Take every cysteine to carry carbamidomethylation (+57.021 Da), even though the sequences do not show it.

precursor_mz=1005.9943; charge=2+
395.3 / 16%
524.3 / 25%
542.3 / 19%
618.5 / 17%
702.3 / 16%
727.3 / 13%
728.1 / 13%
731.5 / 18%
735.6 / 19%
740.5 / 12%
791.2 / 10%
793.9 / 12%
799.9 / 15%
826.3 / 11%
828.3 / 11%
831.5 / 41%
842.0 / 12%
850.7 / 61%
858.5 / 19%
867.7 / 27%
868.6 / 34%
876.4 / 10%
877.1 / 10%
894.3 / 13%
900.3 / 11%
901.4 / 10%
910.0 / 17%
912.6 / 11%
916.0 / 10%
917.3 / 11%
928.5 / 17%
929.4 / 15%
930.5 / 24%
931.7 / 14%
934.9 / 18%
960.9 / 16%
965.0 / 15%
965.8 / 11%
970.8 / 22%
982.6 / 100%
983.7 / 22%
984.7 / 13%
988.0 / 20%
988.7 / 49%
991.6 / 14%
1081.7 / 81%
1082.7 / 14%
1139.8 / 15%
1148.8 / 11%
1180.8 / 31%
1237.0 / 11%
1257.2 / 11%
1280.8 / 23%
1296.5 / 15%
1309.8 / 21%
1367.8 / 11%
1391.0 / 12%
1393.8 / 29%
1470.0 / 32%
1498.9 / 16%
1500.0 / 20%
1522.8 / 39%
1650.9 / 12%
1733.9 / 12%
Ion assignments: y(5) 618.5 | y(6) 731.5 | y(7) 868.6 | y(8) 982.6 | y(9) 1081.7 | y(10) 1180.8 | y(11) 1309.8 | y(12) 1470.0 | y(12)++ 735.6 | y(13)++ 799.9 | y(14)++ 850.7 | y(15)++ 900.3 | y(16)++ 928.5 | b(5) 542.3 | b(6) 702.3 | b(7) 831.5 | b(8) 930.5 | b(11) 1280.8 | b(12) 1393.8 | b(13) 1522.8 | b(14) 1650.9 | b(4)-H2O 395.3 | b(5)-H2O 524.3 | b(15)-H2O 1733.9 | b(8) iso1 931.7 | y(8) iso1 983.7 | y(9) iso1 1082.7
Ranking:
  [Delta:H(2)C(2)]-EGVTECEVVNHIEQTIK (90%)
Mods: an acetaldehyde adduct on the N-terminus; Share of listed intensity explained: 58%; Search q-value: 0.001; Protein: Proline dipeptidase homolog (NWMN_1602, A0A0H3K8Z3); Organism: Staphylococcus aureus; Order not shown by the fragments: T15-K17

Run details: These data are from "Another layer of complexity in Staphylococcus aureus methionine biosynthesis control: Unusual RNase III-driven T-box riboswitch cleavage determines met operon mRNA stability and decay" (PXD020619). Sample source (organism): Staphylococcus aureus subsp. aureus str. Newman. Digestion enzyme: trypsin. Fragmentation | CID. Fragment masses are of low resolution, good to about 0.5 m/z.